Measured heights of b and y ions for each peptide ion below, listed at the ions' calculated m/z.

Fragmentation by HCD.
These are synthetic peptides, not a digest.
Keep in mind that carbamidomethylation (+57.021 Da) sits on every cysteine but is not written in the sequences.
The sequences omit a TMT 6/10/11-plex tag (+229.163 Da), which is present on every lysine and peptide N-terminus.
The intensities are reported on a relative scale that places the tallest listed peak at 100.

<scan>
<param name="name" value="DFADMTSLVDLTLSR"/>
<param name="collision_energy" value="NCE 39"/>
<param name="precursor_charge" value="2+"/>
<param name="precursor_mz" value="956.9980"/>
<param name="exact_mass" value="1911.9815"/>
<mz>175.119 262.151 345.197 375.235 476.283 492.266 563.303 589.367 678.330 704.394 803.462 809.370 910.418 997.450 1003.578 1104.626 1110.534 1209.602 1235.666 1324.629 1350.693 1421.730 1568.799</mz>
<I>30 11 64 7 8 23 22 100 83 12 6 14 8 17 7 11 15 9 31 21 8 11 11</I>
<ann>"y1" "y2" "b1" "y3" "y4" "b2" "b3" "y5" "b4" "y6" "y7" "b5" "b6" "b7" "y9" "y10" "b8" "b9" "y11" "b10" "y12" "y13" "y14"</ann>
</scan>

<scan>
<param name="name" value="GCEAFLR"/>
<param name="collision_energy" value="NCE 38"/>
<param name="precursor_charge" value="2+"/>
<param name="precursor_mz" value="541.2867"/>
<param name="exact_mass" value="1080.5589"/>
<mz>175.119 287.192 288.203 435.271 447.222 506.309 576.265 635.351 647.302 794.370 795.382</mz>
<I>100 6 8 3 10 19 31 2 49 22 56</I>
<ann>"y1" "b1" "y2" "y3" "b2" "y4" "b3" "y5" "b4" "b5" "y6"</ann>
</scan>

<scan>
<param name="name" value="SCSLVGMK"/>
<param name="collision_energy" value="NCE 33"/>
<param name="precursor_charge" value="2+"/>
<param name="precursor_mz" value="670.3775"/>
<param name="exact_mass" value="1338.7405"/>
<mz>317.202 376.276 477.233 507.316 564.265 564.338 663.406 677.349 776.417 833.439 863.522 964.479 1023.553</mz>
<I>36 76 24 21 20 100 58 77 57 27 16 19 21</I>
<ann>"b1" "y1" "b2" "y2" "b3" "y3" "y4" "b4" "b5" "b6" "y6" "b7" "y7"</ann>
</scan>

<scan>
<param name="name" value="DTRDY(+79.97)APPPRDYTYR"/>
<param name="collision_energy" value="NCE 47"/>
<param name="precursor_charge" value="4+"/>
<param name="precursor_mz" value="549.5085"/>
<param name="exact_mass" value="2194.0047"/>
<mz>175.119 301.677 338.182 345.197 359.190 388.865 439.230 446.245 480.705 485.741 493.571 516.223 531.914 534.267 564.750 582.793 602.293 613.276 617.612 618.312 717.320 739.827 797.367 970.474 1031.440</mz>
<I>72 11 16 93 75 2 13 9 78 16 4 100 9 33 13 35 40 3 5 10 22 3 5 2 3</I>
<ann>"y1" "b3 2+" "y2" "b1" "b4 2+" "y9 3+" "y3" "b2" "b5 2+" "y7 2+" "b10 3+" "b6 2+" "b11 3+" "y8 2+" "b7 2+" "y9 2+" "y4" "b8 2+" "y14 3+" "y10 2+" "y5" "y11 2+" "b11 2+" "y7" "b6"</ann>
</scan>

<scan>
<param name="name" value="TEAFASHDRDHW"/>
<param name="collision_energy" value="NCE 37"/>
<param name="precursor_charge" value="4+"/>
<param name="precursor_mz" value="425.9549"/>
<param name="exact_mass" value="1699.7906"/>
<mz>205.097 318.139 331.218 342.156 433.189 457.183 460.260 476.705 512.223 531.298 585.757 613.284 678.366 728.311 865.370 952.402</mz>
<I>10 1 39 11 18 1 100 20 21 54 4 5 5 8 3 3</I>
<ann>"y1" "y7 3+" "b1" "y2" "y6 2+" "y3" "b2" "y7 2+" "y8 2+" "b3" "y9 2+" "y4" "b4" "y5" "y6" "y7"</ann>
</scan>

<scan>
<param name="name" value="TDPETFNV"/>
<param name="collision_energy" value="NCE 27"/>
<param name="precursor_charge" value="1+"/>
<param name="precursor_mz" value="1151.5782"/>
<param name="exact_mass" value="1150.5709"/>
<mz>331.218 446.245 672.340 706.341 773.388 821.368 920.456 1034.499</mz>
<I>6 100 14 10 15 2 16 18</I>
<ann>"b1" "b2" "b4" "y6" "b5" "y7" "b6" "b7"</ann>
</scan>

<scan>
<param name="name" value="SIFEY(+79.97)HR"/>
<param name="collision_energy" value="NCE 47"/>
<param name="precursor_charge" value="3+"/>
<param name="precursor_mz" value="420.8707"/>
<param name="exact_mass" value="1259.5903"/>
<mz>156.593 175.119 312.178 317.202 430.286 555.208 577.355 684.250</mz>
<I>9 42 12 100 26 6 3 3</I>
<ann>"y2 2+" "y1" "y2" "b1" "b2" "y3" "b3" "y4"</ann>
</scan>

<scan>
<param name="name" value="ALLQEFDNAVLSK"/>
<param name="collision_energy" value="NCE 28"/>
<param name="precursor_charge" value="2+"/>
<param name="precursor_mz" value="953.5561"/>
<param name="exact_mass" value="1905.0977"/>
<mz>301.207 376.276 414.291 463.308 527.375 576.392 655.434 675.460 746.497 784.477 860.540 931.545 975.567 1046.572 1122.636 1160.615 1231.652 1251.678 1330.720 1379.737 1443.804 1492.821 1530.837 1605.905</mz>
<I>50 47 75 77 91 71 54 36 19 68 100 36 38 94 47 14 31 41 50 50 33 32 16 18</I>
<ann>"b1" "y1" "b2" "y2" "b3" "y3" "b4" "y4" "y5" "b5" "y6" "b6" "y7" "b7" "y8" "b8" "b9" "y9" "b10" "y10" "b11" "y11" "b12" "y12"</ann>
</scan>

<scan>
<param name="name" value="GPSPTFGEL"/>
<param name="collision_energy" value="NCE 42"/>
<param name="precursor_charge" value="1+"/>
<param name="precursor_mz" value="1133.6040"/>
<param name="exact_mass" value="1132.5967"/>
<mz>132.102 261.145 287.192 384.244 465.234 471.276 568.329 663.335 669.377 816.445 873.467 1002.509</mz>
<I>2 1 100 15 1 57 2 2 11 4 3 1</I>
<ann>"y1" "y2" "b1" "b2" "y4" "b3" "b4" "y6" "b5" "b6" "b7" "b8"</ann>
</scan>